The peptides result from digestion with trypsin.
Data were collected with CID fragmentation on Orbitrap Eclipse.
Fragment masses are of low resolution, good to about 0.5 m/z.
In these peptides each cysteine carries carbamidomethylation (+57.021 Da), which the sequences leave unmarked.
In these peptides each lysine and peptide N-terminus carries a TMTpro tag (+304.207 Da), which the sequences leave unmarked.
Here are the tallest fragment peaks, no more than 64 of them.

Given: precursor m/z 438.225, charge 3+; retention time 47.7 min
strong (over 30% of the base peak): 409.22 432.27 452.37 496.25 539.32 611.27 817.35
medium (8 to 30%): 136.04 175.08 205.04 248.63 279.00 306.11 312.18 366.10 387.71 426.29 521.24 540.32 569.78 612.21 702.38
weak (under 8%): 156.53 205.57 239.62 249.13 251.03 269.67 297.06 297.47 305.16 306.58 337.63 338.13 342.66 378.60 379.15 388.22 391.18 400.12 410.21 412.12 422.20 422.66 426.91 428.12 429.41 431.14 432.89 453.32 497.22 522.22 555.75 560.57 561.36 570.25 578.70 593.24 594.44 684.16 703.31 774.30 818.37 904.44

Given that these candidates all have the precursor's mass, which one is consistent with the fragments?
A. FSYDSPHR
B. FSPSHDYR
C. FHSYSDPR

The answer is A.

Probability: 0.99
Fragment assignments: 432.27 [p-H2O+++]; 409.22 [y3]; 539.32 [b2]; 611.27 [y5]; 496.25 [y4]; 452.37 [b1]; 817.35 [b4]; 248.63 [y4++]; 702.38 [b3]; 306.11 [y5++]; 136.04 [imm. Y]; 521.24 [b2-H2O]; 540.32 [b2 isotope]; 387.71 [y6++]; 312.18 [y2]; 612.21 [y5 isotope]; 175.08 [y1]; 569.78 [b7++]; 497.22 [y4 isotope]; 904.44 [b5]; 818.37 [b4 isotope]; 410.21 [y3 isotope]; 522.22 [b2-H2O isotope]; 593.24 [y5-H2O]; 703.31 [b3 isotope]; 453.32 [b1 isotope]; 431.14 [y7++]; 774.30 [y6]; 594.44 [y5-H2O isotope]